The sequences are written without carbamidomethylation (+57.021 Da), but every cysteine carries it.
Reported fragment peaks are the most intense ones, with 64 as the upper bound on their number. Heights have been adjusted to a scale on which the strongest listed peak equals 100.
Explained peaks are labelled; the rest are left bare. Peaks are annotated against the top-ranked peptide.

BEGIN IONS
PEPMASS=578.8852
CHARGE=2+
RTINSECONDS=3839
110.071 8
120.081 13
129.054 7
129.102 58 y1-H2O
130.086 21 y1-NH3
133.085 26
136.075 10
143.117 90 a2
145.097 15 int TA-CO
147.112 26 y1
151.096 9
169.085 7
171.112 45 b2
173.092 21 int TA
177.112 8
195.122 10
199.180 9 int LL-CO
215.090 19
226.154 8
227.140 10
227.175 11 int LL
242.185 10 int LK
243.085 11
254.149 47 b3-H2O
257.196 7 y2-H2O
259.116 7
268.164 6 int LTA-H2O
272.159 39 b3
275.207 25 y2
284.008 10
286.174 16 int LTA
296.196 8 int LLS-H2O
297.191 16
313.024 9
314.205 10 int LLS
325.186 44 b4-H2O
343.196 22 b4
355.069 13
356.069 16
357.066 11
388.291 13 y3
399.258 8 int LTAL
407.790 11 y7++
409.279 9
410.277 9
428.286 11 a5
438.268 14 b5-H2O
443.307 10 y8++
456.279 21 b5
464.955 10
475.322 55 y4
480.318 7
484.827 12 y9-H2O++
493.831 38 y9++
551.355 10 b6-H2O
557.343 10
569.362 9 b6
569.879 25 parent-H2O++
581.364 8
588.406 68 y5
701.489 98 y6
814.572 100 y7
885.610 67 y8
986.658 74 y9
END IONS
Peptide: GLTALLLSLKK
Reliability: confident, 99%
Competing matches: none
Calculated mass: 1155.7591 Da
Protein match: Vacuolar protein sorting-associated protein 45 (VPS45, Q9NRW7)
Taxon: Homo sapiens
Observed mass: 1155.756 Da
Stretches of unproven order: G1-L2

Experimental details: Sample origin: Homo sapiens. Fragmentation: HCD.